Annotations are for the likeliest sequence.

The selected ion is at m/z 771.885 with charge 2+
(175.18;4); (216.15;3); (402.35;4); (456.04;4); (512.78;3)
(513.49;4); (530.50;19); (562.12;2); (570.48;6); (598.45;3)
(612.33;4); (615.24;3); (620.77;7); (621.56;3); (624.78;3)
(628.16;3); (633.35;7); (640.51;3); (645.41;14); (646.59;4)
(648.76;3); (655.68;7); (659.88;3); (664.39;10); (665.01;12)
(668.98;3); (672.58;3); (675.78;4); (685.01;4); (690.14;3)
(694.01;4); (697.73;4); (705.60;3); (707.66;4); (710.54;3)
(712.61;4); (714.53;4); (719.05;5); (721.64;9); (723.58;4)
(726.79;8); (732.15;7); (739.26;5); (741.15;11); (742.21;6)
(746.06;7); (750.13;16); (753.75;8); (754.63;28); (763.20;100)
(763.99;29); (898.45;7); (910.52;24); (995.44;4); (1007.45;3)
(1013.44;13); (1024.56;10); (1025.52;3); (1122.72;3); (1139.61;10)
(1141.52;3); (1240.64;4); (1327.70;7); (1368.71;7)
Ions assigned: 175.18 y1+, 216.15 b2+, 402.35 y3+, 512.78 y8++, 530.50 y4+, 570.48 y9++, 615.24 b6-H2O+, 633.35 b6+, 645.41 y5+, 646.59 y5+ 13C, 664.39 y11++, 721.64 y12++, 763.20 p-H2O++, 898.45 b8+, 910.52 y7+, 995.44 b9-H2O+, 1013.44 b9+, 1024.56 y8+, 1025.52 y8+ 13C, 1139.61 y9+, 1141.52 b10+, 1240.64 y10+, 1327.70 y11+, 1368.71 b12+
Candidates, best first:
1. TNSTN[+0.9840]NHKDKNLR (0.80)
2. TNSTNN[+0.9840]HKDKNLR (0.15)
The peaks do not settle the modification site.
From protein: Neuroplastin isoform X2 (NPTN, A0A6J0UML2)

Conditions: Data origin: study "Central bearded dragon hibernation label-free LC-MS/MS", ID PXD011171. The origin of the sample is Pogona vitticeps. The study profiles transcriptome and proteome changes across the hibernation season in a reptile, the central bearded dragon. Brain, heart and skeletal muscle were taken from three male animals per time point; proteomics compared late hibernation with 2 months post-arousal using label-free quantification. The proteins had been digested by trypsin. The data come from Orbitrap Fusion Lumos. Expect fragment mass errors of up to 0.5 m/z.